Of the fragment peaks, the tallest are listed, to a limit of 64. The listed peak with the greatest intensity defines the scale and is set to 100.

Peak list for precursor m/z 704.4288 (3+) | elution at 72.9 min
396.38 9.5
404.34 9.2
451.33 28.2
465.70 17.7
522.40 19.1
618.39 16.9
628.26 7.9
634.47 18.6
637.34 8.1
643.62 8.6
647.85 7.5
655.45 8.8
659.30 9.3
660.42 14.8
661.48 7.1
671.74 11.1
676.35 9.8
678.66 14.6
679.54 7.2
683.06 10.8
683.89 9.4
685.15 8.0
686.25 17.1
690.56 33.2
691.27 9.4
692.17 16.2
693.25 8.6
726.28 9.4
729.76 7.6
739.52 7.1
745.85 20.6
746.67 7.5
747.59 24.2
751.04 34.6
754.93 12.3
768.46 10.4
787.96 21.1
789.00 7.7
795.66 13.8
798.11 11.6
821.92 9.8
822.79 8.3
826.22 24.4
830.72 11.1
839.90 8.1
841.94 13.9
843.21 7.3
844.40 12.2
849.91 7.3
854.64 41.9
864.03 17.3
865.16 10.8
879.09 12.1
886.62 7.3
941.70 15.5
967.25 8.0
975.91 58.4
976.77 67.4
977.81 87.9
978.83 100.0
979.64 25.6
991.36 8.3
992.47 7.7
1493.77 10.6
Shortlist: {"[TMTpro]-VLTPELYAELRAK[TMTpro]": "99%"}
PTMs: a TMTpro tag on the N-terminus and a TMTpro tag on K13
Elemental formula: C85[13C]14H165N19[15N]4O26
Precursor mass error: -0.1 ppm
Backbone bonds with an ion: 8 of 12
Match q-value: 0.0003
Protein's organism: Homo sapiens
Measured neutral mass: 2110.265 Da
Order taken from the database: P4-E5, L6-E9
Identified fragments:
396.38 9.5 (y4++)
404.34 9.2 (b1)
451.33 28.2 (y1)
465.70 17.7 (?)
522.40 19.1 (y2)
618.39 16.9 (b3)
628.26 7.9 (?)
634.47 18.6 (y8++)
637.34 8.1 (?)
643.62 8.6 (?)
647.85 7.5 (?)
655.45 8.8 (?)
659.30 9.3 (?)
660.42 14.8 (y3-H2O)
661.48 7.1 (?)
671.74 11.1 (?)
676.35 9.8 (?)
678.66 14.6 (y3)
679.54 7.2 (y3 13C)
683.06 10.8 (?)
683.89 9.4 (?)
685.15 8.0 (?)
686.25 17.1 (?)
690.56 33.2 (?)
691.27 9.4 (?)
692.17 16.2 (?)
693.25 8.6 (?)
726.28 9.4 (?)
729.76 7.6 (?)
739.52 7.1 (?)
745.85 20.6 (?)
746.67 7.5 (?)
747.59 24.2 (y10++)
751.04 34.6 (?)
754.93 12.3 (?)
768.46 10.4 (?)
787.96 21.1 (?)
789.00 7.7 (?)
795.66 13.8 (b11++)
798.11 11.6 (y11++)
821.92 9.8 (?)
822.79 8.3 (?)
826.22 24.4 (?)
830.72 11.1 (?)
839.90 8.1 (?)
841.94 13.9 (?)
843.21 7.3 (?)
844.40 12.2 (b5)
849.91 7.3 (?)
854.64 41.9 (y12++)
864.03 17.3 (?)
865.16 10.8 (?)
879.09 12.1 (?)
886.62 7.3 (?)
941.70 15.5 (?)
967.25 8.0 (?)
975.91 58.4 (?)
976.77 67.4 (?)
977.81 87.9 (?)
978.83 100.0 (?)
979.64 25.6 (?)
991.36 8.3 (?)
992.47 7.7 (?)
1493.77 10.6 (y10)

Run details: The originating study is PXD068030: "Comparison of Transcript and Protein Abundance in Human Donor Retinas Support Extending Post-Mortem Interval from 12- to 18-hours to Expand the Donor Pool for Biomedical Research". Sample source (organism): Homo sapiens. Sample conditions: material: retina (macular punch inferior to fovea); mixed in multiplex: post-mortem interval 12 h and 18 h, 7 donors; fraction: high pH fraction 32% acetonitrile. Enzyme used for proteolysis: trypsin. Note that the data were acquired on Orbitrap Eclipse with CID fragmentation. The fragment scans are low resolution (about ±0.5 m/z).